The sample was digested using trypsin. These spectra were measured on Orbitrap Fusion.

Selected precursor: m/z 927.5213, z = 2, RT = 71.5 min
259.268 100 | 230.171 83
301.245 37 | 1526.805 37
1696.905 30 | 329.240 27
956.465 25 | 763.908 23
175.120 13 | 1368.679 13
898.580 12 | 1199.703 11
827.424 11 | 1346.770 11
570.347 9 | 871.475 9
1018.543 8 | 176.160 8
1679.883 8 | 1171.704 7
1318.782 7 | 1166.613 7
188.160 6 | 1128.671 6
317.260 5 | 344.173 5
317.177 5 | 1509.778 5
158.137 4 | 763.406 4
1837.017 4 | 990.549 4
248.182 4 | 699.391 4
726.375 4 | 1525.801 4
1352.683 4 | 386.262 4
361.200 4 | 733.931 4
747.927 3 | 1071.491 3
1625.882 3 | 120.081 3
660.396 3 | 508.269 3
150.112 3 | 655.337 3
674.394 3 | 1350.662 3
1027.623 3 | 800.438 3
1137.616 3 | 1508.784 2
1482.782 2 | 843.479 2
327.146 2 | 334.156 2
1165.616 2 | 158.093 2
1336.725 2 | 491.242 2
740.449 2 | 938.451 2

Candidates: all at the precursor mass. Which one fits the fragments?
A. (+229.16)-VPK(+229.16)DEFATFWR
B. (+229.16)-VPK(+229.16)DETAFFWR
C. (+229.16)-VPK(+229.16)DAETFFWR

(+229.16)-VPK(+229.16)DETAFFWR, candidate B.

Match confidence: high
Peak identities:
120.081 Imm-F
158.093 y1-NH3
175.120 y1
230.171 whole tag
301.245 a1
329.240 b1
344.173 y2-NH3
361.200 y2
491.242 y3-NH3
508.269 y3
570.347 PK(+229.16)D internal
655.337 y4
699.391 PK(+229.16)DE internal
726.375 y5
763.406 y10++
800.438 PK(+229.16)DET internal
827.424 y6
871.475 PK(+229.16)DETA internal
898.580 b4
938.451 y7-H2O
956.465 y7
1027.623 b5
1071.491 y8
1128.671 b6
1199.703 b7
1318.782 a8
1346.770 b8
1508.784 y10-NH3
1525.801 y10